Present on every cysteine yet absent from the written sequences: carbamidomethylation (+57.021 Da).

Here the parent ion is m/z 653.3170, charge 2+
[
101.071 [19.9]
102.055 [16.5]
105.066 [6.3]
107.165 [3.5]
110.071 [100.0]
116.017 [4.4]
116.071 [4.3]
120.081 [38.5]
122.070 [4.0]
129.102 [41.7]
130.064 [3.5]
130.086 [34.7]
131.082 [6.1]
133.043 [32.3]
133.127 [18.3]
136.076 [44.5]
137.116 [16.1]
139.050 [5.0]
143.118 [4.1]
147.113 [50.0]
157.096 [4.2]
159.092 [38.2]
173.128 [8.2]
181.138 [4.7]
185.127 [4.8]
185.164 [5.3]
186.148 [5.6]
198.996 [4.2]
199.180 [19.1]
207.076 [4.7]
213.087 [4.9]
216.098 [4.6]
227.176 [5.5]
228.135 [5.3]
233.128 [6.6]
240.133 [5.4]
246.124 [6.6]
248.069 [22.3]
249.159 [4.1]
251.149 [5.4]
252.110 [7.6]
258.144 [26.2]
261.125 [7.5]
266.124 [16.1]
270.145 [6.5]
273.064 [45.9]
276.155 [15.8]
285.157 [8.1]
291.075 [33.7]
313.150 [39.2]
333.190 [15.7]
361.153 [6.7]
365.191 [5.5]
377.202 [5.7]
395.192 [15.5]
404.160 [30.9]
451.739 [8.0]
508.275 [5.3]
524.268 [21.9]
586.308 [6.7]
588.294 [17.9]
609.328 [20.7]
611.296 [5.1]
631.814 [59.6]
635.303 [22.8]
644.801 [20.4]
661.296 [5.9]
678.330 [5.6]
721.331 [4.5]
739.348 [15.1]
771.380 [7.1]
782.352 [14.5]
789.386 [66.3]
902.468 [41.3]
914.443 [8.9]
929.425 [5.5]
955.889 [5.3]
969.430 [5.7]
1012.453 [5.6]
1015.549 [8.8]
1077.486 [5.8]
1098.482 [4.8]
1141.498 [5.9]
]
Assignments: y(1) = 147.113 | y(2) = 276.155 | y(3) = 377.202 | y(4) = 524.268 | y(6) = 789.386 | y(6)++ = 395.192 | y(7) = 902.468 | y(7)++ = 451.739 | y(8) = 1015.549 | y(8)++ = 508.275 | y(9)++ = 588.294 | b(2) = 291.075 | b(3) = 404.160 | b(6) = 782.352 | b(7) = 929.425 | y(1)-H2O = 129.102 | y(1)-NH3 = 130.086 | y(2)-H2O = 258.144 | y(5)-NH3 = 635.303 | y(6)-H2O = 771.380 | b(2)-H2O = 273.064 | b(8)-H2O = 1012.453 | b(9)-H2O = 1141.498 | prec-NH3++ = 644.801 | internal LL-CO = 199.180 | internal LL = 227.176 | internal LH = 251.149 | internal HQ = 266.124 | Imm-Q = 101.071 | Imm-E = 102.055 | Imm-H = 110.071 | Imm-F = 120.081 | Imm-C(cam) = 133.043
Proposed peptide: [Carbamyl]-SCLLHQFTEK - confident, 99%
Modifications: carbamylation on the N-terminus; Formula: C56H88N16O18S; Precursor error: +0.9 ppm; Matched intensity: 61%; Taxon: Homo sapiens; Stretches of unproven order: H5-Q6

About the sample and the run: Sample organism: Homo sapiens. Experimental condition: material: cultured cells; method: SILAC triplex (light, medium, heavy), Q Exactive HCD DDA; mixed cell types: embryonic stem cells, embryonic stem cell-derived MSC, bone marrow-derived MSC; extract: cytosolic protein fraction; fraction: 7. Digestion enzyme: trypsin. Fragmentation | HCD.